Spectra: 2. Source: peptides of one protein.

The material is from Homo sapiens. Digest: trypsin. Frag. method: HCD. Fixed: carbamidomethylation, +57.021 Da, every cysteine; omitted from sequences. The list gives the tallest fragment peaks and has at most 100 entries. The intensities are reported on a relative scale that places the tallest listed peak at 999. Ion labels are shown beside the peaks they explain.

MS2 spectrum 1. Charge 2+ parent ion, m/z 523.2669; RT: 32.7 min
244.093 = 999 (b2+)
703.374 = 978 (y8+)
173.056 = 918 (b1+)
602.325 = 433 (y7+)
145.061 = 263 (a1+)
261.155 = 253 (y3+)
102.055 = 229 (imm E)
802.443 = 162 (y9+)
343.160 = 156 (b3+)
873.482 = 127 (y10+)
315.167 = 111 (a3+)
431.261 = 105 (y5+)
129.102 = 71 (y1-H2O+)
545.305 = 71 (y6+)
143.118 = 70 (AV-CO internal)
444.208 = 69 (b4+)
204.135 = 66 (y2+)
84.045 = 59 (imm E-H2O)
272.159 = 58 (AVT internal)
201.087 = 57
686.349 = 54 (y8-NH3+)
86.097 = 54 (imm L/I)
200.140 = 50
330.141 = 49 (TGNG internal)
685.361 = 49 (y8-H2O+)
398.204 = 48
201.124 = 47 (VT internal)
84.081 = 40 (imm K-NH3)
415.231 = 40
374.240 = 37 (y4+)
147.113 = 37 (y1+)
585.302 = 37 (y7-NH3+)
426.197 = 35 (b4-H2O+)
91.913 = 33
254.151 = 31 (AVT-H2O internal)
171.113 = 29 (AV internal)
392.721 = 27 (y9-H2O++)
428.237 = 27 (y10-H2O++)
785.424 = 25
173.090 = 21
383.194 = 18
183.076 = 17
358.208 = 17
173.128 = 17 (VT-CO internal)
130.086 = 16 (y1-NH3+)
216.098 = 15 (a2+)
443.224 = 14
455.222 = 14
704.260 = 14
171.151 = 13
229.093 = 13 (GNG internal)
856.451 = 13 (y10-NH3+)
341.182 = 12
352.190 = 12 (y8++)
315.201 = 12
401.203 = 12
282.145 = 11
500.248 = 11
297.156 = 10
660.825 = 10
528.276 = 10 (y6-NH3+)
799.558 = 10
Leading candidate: [Carbamyl]-EAVTGNGIGGK, probability 99%

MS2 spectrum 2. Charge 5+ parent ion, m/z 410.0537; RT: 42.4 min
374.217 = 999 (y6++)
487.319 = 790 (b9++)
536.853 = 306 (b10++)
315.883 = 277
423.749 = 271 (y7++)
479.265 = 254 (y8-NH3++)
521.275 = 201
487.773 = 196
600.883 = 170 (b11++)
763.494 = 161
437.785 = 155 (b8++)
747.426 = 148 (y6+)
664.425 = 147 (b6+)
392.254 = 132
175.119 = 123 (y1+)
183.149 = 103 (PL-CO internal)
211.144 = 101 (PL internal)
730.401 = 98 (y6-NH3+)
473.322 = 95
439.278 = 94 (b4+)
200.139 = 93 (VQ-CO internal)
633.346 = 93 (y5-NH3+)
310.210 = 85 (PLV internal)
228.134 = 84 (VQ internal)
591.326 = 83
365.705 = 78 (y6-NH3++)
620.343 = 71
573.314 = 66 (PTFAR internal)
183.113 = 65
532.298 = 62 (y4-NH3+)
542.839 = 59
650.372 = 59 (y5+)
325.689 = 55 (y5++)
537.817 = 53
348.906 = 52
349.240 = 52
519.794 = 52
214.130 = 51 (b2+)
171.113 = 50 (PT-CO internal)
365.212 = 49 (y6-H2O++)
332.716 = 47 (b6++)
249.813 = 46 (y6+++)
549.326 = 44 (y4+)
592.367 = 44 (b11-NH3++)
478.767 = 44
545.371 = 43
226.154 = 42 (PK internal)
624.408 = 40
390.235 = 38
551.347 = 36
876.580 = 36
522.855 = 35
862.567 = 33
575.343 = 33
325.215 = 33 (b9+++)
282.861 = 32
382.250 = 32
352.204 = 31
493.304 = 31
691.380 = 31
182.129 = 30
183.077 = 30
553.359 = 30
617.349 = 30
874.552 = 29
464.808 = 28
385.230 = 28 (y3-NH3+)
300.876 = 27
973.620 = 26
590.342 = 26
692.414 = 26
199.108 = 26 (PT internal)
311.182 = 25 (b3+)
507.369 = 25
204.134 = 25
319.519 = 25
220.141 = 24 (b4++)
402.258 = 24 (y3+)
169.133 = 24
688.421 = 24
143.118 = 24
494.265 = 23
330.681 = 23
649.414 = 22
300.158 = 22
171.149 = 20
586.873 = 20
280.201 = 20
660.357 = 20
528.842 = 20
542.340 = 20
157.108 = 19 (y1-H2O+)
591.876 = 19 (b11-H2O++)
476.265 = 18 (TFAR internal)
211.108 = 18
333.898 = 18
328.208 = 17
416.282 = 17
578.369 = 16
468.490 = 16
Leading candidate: RGPKPKPLVVQVPTFARR, probability 99%

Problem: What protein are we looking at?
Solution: E3 SUMO-protein ligase CBX4 (CBX4, O00257).

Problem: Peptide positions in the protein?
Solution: RGPKPKPLVVQVPTFARR (72-89), EAVTGNGIGGK (239-249).

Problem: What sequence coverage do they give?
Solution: 29 of 560 residues covered (5%).